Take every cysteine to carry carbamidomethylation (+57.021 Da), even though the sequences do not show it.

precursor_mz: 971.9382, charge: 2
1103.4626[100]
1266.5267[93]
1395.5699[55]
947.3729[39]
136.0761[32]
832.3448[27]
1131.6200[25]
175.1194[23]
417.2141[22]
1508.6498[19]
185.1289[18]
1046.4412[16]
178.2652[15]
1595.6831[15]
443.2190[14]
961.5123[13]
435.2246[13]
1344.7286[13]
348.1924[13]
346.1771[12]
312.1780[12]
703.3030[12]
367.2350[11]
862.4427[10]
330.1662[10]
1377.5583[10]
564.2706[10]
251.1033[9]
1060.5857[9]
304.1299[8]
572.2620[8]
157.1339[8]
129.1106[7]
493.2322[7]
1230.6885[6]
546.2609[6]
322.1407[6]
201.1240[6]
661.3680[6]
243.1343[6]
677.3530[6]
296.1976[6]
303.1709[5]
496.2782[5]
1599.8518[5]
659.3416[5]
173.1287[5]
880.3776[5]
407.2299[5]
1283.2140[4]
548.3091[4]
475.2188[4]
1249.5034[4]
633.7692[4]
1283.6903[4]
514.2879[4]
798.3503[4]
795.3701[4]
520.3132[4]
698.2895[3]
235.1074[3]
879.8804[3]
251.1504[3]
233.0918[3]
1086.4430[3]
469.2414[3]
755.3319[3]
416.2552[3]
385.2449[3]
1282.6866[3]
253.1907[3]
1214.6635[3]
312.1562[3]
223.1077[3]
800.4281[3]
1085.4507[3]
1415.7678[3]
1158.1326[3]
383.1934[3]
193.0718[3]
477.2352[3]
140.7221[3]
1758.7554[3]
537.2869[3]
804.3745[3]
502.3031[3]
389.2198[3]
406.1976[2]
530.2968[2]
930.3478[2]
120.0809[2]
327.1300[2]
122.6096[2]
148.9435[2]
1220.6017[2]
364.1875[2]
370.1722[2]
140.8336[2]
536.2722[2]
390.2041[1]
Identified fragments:
immonium Y 136.08
a2 157.13
int SL-CO 173.13
y1 175.12
b2 185.13
int SL 201.12
int YS-CO 223.11
int YS-H2O 233.09
int AY 235.11
int LE 243.13
int YS 251.10
int AYS-H2O 304.13
int SLE-H2O 312.16
y2 312.18
int AYS 322.14
int SLE 330.17
int YSL-H2O 346.18
b3 348.19
int YSL 364.19
int LEY 406.20
a4 407.23
b4-H2O 417.21
b4 435.22
y3 443.22
int YSLE 493.23
a5 520.31
b5-H2O 530.30
b5 548.31
y4 572.26
y10 2+ 633.77
b6-H2O 659.34
b6 677.35
y11 2+ 698.29
y5 703.30
y13 2+ 798.35
y6 832.34
y14 2+ 879.88
y14 2+ isotope 880.38
y7-NH3 930.35
y7 947.37
y8 1046.44
y9-H2O 1085.45
y9-NH3 1086.44
y9 1103.46
y10-NH3 1249.50
y10 1266.53
y11-H2O 1377.56
y11 1395.57
y12 1508.65
y13 1595.68
y14 1758.76
Possible peptides: {"IAYSLEYGVDEMEMHR": "99%"}
Mods: none
Calculated mass: 1941.8601 Da
Bonds covered: 14 of 15
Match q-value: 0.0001
Protein: Adenine phosphoribosyltransferase 1 (apt1, Q2K5T4)
Protein positions: 95-110
Organism: Rhizobium etli
Observed mass: 1941.862 Da
Residues whose order the peaks leave open: I1-A2

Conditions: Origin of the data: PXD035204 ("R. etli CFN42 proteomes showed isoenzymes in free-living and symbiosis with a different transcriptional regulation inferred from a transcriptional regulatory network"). organism=Rhizobium etli CFN 42. Sample conditions: strain: CFN42; material: free-living cells; setting: free-living culture; time: 6 h growth; medium: minimal medium with ammonium chloride and succinate. Proteins were digested with trypsin. Instrument: LTQ, HCD.